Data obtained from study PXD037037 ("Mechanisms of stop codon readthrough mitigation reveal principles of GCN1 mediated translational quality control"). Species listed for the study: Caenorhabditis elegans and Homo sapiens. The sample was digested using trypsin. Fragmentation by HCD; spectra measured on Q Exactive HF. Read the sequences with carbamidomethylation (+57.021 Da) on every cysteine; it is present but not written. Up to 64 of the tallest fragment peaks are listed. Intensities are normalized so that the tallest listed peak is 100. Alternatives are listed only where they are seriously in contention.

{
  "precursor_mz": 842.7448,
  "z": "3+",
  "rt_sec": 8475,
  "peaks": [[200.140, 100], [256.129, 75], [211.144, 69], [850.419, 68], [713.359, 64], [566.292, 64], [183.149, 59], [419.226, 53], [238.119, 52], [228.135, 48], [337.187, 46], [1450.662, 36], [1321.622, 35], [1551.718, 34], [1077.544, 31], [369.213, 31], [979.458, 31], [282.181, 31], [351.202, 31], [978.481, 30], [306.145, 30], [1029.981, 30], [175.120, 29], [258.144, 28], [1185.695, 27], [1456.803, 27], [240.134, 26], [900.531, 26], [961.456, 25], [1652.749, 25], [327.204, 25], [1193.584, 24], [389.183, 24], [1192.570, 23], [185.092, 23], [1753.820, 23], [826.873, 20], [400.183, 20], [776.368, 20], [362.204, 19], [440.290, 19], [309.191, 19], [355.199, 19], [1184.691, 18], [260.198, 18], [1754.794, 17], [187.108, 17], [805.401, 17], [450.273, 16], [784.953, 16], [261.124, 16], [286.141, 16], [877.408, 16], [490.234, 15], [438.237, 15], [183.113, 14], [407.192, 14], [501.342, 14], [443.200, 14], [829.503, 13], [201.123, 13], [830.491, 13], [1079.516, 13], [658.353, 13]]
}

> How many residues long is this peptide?
Its length is 23 residues.

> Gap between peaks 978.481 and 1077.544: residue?
The step is 99.063; valine (V) has residue mass 99.068 and matches it.

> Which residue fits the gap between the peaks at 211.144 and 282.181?
The gap comes to 71.037. The residue that fits is alanine (A), residue mass 71.037.

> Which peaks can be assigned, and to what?
internal-VT-H2O at 183.11, a2+ at 183.15, internal-SV at 187.11, internal-VQ-CO at 200.14, internal-VT at 201.12, b2+ at 211.14, internal-VQ at 228.14, internal-PAS-H2O at 238.12, internal-PAS at 256.13, y2-NH3+ at 258.14, b3+ at 282.18, internal-TGF at 306.15, b4-H2O+ at 351.20, internal-PASV at 355.20, y3+ at 362.20, b4+ at 369.21, internal-TGFT at 407.19, y4+ at 419.23, b5-H2O+ at 450.27, y5+ at 566.29, y6+ at 713.36, y13++ at 776.37, y14++ at 826.87, y7+ at 850.42, y15++ at 877.41, y8-NH3+ at 961.46, y8+ at 978.48, y17++ at 979.46, y18++ at 1029.98, y9+ at 1077.54, y19++ at 1079.52, y10+ at 1192.57, y11+ at 1321.62, y12+ at 1450.66, y13+ at 1551.72, y14+ at 1652.75, y15+ at 1753.82

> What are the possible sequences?
* LPASVTGFTTTEEDVQHFFGSQK: 99%

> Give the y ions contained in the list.
y3, y4, y5, y6, y7, y8, y9, y10, y11, y12, y13, y14, y15, y17, y18 and y19.